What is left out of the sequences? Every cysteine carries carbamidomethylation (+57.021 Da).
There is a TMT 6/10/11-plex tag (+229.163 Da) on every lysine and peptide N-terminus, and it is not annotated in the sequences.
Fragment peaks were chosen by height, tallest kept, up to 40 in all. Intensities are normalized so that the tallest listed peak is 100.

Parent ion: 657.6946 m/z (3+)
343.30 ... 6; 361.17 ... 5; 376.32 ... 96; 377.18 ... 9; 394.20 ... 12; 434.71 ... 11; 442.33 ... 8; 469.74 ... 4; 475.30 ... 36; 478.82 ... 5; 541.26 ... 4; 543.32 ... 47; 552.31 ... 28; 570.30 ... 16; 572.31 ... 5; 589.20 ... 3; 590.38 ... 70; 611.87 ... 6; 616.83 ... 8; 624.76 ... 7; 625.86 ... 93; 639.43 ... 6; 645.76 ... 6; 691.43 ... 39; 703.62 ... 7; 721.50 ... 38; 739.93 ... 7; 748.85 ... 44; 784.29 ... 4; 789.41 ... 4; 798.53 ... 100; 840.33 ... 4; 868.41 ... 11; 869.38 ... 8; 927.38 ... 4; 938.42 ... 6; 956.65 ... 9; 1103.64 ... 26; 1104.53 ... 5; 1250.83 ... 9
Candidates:
- LVQSPN[Deamidated]SFFMDVK (0.95)
Mods: deamidation on N6
Chemical formula: C85[13C]8H145N17[15N]2O25S
Monoisotopic mass: 1970.0589 Da
Precursor mass error: +1.6 ppm
Source protein: 40S ribosomal protein S27 (PAPYR_833, A0ABQ8UUK6)
Species: Paratrimastix pyriformis
Precursor neutral mass: 1970.062 Da
Order taken from the database: S4-S7
Fragment matches: [(343.30, "b1"), (361.17, "y4++"), (376.32, "y1"), (377.18, "y1 M+1"), (434.71, "y5++"), (442.33, "b2"), (469.74, "b7-H2O++"), (475.30, "y2"), (478.82, "b7++"), (570.30, "b3"), (572.31, "y3-H2O"), (590.38, "y3"), (616.83, "b9-H2O++"), (625.86, "b9++"), (639.43, "b4-H2O"), (691.43, "b10++"), (721.50, "y4"), (739.93, "b11-H2O++"), (748.85, "b11++"), (789.41, "b12-H2O++"), (798.53, "b12++"), (868.41, "y5"), (938.42, "b7-H2O"), (956.65, "b7"), (1103.64, "b8"), (1104.53, "b8 M+1"), (1250.83, "b9")]

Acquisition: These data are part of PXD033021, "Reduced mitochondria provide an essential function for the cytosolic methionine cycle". The sample was sourced from Paratrimastix pyriformis. The sample: material: cells; tmt channels: differential centrifugation subcellular fractions (LOPIT). The proteins were cleaved with trypsin. The mass spectrometer used was Orbitrap Fusion, with CID as the fragmentation method. MS2 resolution: low (0.5 m/z tolerance).